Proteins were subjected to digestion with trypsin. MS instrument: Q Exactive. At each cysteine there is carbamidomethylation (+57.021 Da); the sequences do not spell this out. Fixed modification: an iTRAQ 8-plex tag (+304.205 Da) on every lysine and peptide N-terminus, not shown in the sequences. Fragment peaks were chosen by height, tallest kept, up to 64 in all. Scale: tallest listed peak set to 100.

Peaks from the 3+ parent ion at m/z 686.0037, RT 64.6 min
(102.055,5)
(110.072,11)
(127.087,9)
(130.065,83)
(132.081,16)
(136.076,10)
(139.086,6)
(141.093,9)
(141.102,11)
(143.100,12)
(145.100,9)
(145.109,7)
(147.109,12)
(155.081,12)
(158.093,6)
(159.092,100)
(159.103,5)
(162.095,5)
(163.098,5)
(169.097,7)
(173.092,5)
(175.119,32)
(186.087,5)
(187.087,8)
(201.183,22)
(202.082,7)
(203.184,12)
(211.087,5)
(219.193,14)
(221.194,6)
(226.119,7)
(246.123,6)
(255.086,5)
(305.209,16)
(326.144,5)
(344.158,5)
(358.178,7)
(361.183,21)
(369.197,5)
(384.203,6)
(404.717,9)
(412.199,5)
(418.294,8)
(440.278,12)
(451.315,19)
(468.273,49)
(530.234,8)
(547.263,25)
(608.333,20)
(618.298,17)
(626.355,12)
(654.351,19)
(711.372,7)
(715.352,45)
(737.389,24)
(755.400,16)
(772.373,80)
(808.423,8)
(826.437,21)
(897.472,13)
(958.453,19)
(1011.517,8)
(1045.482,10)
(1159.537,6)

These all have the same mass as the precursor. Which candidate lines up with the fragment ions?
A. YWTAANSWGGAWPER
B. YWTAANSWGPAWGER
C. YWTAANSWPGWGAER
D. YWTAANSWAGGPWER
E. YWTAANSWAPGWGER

Candidate B, YWTAANSWGPAWGER. Matching b and y ions: 13 for A, 16 for B, 12 for C, 11 for D and 13 for E.

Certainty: 99%
Assigned peaks: y1 175.119, y3 361.183, y4 547.263, y5 618.298, y6 715.352, y6²⁺ 358.178, y7 772.373, y8 958.453, y9 1045.482, y10 1159.537, b1 468.273, b2 654.351, b3 755.400, b4 826.437, b5 897.472, b6 1011.517, y1-NH3 158.093, y3-NH3 344.158, y4-NH3 530.234, b3-H2O 737.389, b4-H2O 808.423, a1 440.278, a2 626.355, internal GP-CO 127.087, internal PA-CO 141.102, internal GP 155.081, internal PA 169.097, internal TA 173.092, internal AN 186.087, internal NS 202.082, internal GPA 226.119, internal WGPA 412.199, immonium E 102.055, immonium Y 136.076, immonium W 159.092